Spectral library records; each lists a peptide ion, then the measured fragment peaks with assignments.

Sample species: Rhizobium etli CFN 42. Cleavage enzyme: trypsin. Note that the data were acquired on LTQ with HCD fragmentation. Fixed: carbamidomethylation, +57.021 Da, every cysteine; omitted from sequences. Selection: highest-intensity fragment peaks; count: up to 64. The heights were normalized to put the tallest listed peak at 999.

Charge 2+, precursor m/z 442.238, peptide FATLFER
110.07 [202]
120.08 [999] imm F
129.11 [701]
141.10 [314]
143.08 [58]
158.09 [94] y(1)-NH3
169.10 [303]
169.13 [349]
170.06 [299]
171.08 [66]
175.12 [562] y(1)
178.26 [154]
185.17 [127]
186.12 [115]
187.14 [213]
188.10 [91]
191.12 [473] a(2)
197.13 [341]
200.14 [64]
215.14 [143]
216.10 [61]
219.11 [240] b(2)
228.13 [137]
233.17 [65]
263.14 [122]
268.17 [159]
270.16 [102]
288.20 [962]
289.16 [156]
302.15 [69] b(3)-H2O
304.16 [101] y(2)
310.21 [90]
311.17 [78]
340.13 [61]
359.70 [91] y(6)-H2O++
361.20 [89]
391.22 [69]
402.25 [157]
403.23 [95]
406.26 [152]
424.22 [375]
434.20 [95] y(3)-NH3
451.23 [540] y(3)
469.26 [165]
474.28 [96]
502.30 [246]
539.31 [164]
564.32 [273] y(4)
582.34 [78]
611.34 [115]
615.38 [808]
624.36 [247]
665.36 [852] y(5)
668.35 [218]
675.35 [83]
693.37 [57]
711.39 [531]
714.45 [619]
718.39 [148] y(6)-H2O
736.40 [412] y(6)
781.43 [240]
791.42 [59]
811.51 [77]
880.50 [57]
Confidence: high, 99%

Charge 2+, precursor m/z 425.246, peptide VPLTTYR
110.07 [31]
120.08 [36]
129.11 [50]
132.08 [13]
136.08 [36] imm Y
157.13 [45]
158.09 [28] y(1)-NH3
169.13 [134] a(2)
173.13 [25]
175.12 [154] y(1)
178.26 [15]
178.27 [37]
183.11 [23]
183.15 [425] internal PL-CO
187.14 [11] internal LT-CO
197.13 [113] b(2)
209.14 [17]
211.11 [27]
211.14 [174] internal PL
215.14 [11] internal LT
228.13 [45]
243.11 [18]
249.10 [12]
272.17 [42]
312.19 [38] internal PLT
321.16 [34] y(2)-NH3
338.18 [32] y(2)
346.18 [84]
357.70 [16]
366.71 [236] y(6)-H2O++
375.71 [594] y(6)++
422.20 [18] y(3)-NH3
439.23 [132] y(3)
445.25 [12]
458.29 [14]
459.27 [58]
472.33 [11]
496.25 [24]
508.29 [50]
516.29 [17]
517.29 [19]
522.27 [24] y(4)-H2O
523.25 [25] y(4)-NH3
540.28 [999] y(4)
550.26 [14]
577.37 [11]
585.41 [13]
601.40 [12]
605.36 [18]
607.36 [42]
609.34 [12]
622.33 [95]
635.35 [72] y(5)-H2O
648.34 [15]
649.41 [12]
653.36 [811] y(5)
663.35 [20]
664.36 [61]
719.35 [22]
732.41 [15] y(6)-H2O
733.39 [19] y(6)-NH3
735.37 [17]
736.37 [56]
750.42 [455] y(6)
Confidence: high, 99%

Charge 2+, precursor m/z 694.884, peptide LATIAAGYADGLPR
129.11 [149]
155.08 [497]
175.12 [152] y(1)
178.26 [649]
185.13 [88] b(2)
199.18 [714]
227.18 [212]
240.17 [99]
245.17 [122]
258.11 [78]
268.17 [999] b(3)-H2O
277.64 [173]
286.18 [135] b(3)
289.16 [82]
302.15 [83]
323.21 [101]
339.20 [107]
344.24 [149]
371.21 [193]
394.25 [100]
399.21 [265]
417.22 [556]
442.25 [179]
442.28 [83] y(4)
470.24 [448]
514.74 [118]
515.24 [119]
541.32 [115]
550.26 [182]
554.28 [539]
569.31 [233]
618.63 [104]
618.97 [329]
619.30 [229]
643.29 [417]
643.79 [659]
653.35 [134]
692.82 [251]
728.34 [217]
728.84 [363]
740.38 [294]
755.38 [83]
759.49 [82]
791.40 [81] y(7)
793.86 [136]
794.36 [239]
811.42 [303]
848.43 [281] y(8)
879.42 [118]
919.46 [403] y(9)
927.94 [478]
932.62 [174]
944.51 [108]
971.45 [102]
990.50 [364] y(10)
1028.47 [357]
1045.70 [187]
1099.51 [280]
1144.77 [159]
1229.56 [81]
1285.57 [440]
1286.57 [470]
1384.64 [101]
1385.64 [192]
Confidence: high, 99%